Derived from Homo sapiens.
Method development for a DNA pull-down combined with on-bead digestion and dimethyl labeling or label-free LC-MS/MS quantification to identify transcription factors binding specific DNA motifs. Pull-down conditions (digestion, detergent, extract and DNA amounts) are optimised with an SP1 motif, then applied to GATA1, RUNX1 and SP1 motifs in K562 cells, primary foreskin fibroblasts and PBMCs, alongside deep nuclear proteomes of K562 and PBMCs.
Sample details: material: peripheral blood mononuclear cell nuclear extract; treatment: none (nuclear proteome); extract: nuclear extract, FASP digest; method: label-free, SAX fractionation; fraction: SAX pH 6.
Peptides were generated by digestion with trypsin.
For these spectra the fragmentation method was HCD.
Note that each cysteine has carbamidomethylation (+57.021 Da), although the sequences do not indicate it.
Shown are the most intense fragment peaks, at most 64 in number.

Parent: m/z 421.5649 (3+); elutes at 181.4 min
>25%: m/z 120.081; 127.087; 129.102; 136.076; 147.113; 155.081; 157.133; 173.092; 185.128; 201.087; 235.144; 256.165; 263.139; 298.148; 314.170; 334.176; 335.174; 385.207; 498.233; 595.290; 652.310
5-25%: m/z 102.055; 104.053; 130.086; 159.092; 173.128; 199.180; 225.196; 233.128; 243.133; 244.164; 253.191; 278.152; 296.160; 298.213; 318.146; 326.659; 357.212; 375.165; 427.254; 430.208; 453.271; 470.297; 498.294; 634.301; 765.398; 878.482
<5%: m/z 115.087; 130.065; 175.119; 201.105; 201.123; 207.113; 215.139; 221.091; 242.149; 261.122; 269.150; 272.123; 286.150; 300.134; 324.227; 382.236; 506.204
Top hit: ALAELLGPYGMK, high
Theoretical neutral mass: 1261.6740 Da; Precursor error: -0.9 ppm; Matched intensity: 77%; From protein: Nck-associated protein 1-like (NCKAP1L, P55160); Protein positions: 839-850; Organism: Homo sapiens; Observed mass: 1261.673 Da; Order taken from the database: A1-L2
Identified fragments: y6 at 652.310, a2 at 157.133, internal AE at 201.087, b2 at 185.128, internal LAE at 314.170, y3 at 335.174, b4 at 385.207, y5²⁺ at 298.148, y4 at 498.233, imm. Y at 136.076, y5 at 595.290, internal GP-CO at 127.087, y1 at 147.113, internal GP at 155.081, b3 at 256.165, y1-H2O at 129.102, internal AE-CO at 173.092, y3-NH3 at 318.146, imm. E at 102.055, y7 at 765.398, y1-NH3 at 130.086, internal PY-CO at 233.128, y2 at 278.152, a5 at 470.297, b5 at 498.294, a4 at 357.212, internal LAEL at 427.254, internal GPYG at 375.165, imm. M at 104.053, y6²⁺ at 326.659, internal EL at 243.133, y8 at 878.482, internal LAE-H2O at 296.160, internal EL-CO at 215.139, internal YG at 221.091, internal PY at 261.122